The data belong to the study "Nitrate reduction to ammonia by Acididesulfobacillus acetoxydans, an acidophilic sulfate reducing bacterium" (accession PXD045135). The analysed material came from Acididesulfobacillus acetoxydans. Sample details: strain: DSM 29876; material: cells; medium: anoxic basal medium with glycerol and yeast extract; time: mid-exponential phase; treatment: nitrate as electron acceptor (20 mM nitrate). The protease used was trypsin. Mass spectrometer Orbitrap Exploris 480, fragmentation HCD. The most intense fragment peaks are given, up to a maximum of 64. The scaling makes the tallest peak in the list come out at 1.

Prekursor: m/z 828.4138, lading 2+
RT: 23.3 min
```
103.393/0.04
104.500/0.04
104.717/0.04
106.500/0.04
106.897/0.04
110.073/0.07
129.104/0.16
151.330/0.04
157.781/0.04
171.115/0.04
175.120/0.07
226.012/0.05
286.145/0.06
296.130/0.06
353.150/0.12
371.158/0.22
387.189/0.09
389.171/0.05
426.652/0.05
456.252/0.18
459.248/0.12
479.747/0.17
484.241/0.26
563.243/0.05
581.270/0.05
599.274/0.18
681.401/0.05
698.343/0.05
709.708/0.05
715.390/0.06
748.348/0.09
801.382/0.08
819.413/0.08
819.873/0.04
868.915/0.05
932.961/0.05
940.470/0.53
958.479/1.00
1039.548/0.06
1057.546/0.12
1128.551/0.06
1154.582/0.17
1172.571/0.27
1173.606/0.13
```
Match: (pyro)-ETTGIDVPLSSDHFR, 0.70
Annotated peaks:
175.120: y1
459.248: y3
748.348: y6
958.479: y8
479.747: y8++
1057.546: y9
1172.571: y10
371.158: b4
484.241: b5
599.274: b6
698.343: b7
940.470: y8-H2O
1039.548: y9-H2O
1154.582: y10-H2O
296.130: b3-H2O
353.150: b4-H2O
581.270: b6-H2O
286.145: a3
819.413: p-H2O++
171.115: int(GI)
387.189: int(TGID)
110.073: immonium H